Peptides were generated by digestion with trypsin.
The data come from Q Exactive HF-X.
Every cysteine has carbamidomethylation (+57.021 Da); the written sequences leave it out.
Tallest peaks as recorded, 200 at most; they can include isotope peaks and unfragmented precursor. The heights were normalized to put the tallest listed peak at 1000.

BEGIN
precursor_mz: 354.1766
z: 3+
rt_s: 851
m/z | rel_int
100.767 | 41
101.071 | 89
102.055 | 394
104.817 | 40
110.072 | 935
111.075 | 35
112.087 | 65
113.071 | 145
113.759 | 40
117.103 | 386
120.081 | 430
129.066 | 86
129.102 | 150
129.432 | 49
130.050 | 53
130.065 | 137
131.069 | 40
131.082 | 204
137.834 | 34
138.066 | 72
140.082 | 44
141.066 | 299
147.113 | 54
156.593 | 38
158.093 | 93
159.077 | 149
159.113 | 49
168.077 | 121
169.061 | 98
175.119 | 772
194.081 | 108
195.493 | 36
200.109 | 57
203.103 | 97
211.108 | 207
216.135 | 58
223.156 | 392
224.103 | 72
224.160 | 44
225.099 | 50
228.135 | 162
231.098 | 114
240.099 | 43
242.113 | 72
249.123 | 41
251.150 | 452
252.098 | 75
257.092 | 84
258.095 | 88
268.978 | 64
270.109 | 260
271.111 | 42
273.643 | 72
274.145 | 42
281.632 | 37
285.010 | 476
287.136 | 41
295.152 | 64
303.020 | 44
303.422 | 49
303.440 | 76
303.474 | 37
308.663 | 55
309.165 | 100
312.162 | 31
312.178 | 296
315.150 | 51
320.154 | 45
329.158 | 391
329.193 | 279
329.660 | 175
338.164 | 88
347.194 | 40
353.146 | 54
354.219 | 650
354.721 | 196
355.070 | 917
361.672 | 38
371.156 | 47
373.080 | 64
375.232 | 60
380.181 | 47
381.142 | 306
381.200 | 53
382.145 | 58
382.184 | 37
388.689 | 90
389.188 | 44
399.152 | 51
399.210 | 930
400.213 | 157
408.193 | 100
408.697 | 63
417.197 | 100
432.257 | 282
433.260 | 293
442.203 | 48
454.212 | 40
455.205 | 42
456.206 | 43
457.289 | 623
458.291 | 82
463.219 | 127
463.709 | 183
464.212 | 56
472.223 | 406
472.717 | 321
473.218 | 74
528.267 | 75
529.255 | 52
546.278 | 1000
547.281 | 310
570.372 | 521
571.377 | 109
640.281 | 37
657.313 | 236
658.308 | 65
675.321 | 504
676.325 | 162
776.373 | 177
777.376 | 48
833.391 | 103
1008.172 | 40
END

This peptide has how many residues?
Its length is 9 residues.

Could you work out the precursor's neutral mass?
Result 1059.508 Da; calc: (m/z − 1.00728) × 3.

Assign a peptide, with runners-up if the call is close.
VQGTEFSHR 0.99

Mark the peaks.
y4 (546.28); imm. H (110.07); y3 (399.21); y1 (175.12); y5 (675.32); imm. F (120.08); y8-H2O^2 (472.22); imm. E (102.06); y5-H2O^2 (329.16); y8-NH3^2 (472.72); y4 M+1 (547.28); int. GT-H2O (141.07); y2 (312.18); y5-H2O (657.31); b2-NH3 (211.11); int. GT-CO (131.08); y6 (776.37); y5-H2O^2 M+1 (329.66); y5 M+1 (676.33); b2 (228.14); y3 M+1 (400.21); int. GT (159.08); int. TE (231.10); y7 (833.39); y7-H2O^2 (408.19); y7^2 (417.20); int. TE-CO (203.10); y1-NH3 (158.09); y6^2 (388.69); imm. Q (101.07); y5^2 (338.16); y4-H2O (528.27); y8-NH3^2 M+1 (473.22); y4^2 (273.64); imm. R-NH3 (112.09); y2-NH3 (295.15); y7-H2O^2 M+1 (408.70); y3^2 (200.11); y3-H2O (381.20); y4-NH3 (529.26); int. SH (225.10); y6 M+1 (777.38); y6^2 M+1 (389.19); y4^2 M+1 (274.15); int. QGT (287.14); y2^2 (156.59); y3-NH3 (382.18); imm. H M+1 (111.08)

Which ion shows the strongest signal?
Peak at m/z 546.278, assigned y4: the last 4 residues (FSHR), charge 1+.

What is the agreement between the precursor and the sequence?
Compared with the calculated m/z (354.1772), the error amounts to -1.7 ppm.

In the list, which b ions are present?
b2.

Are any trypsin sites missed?
Missed cleavages: none.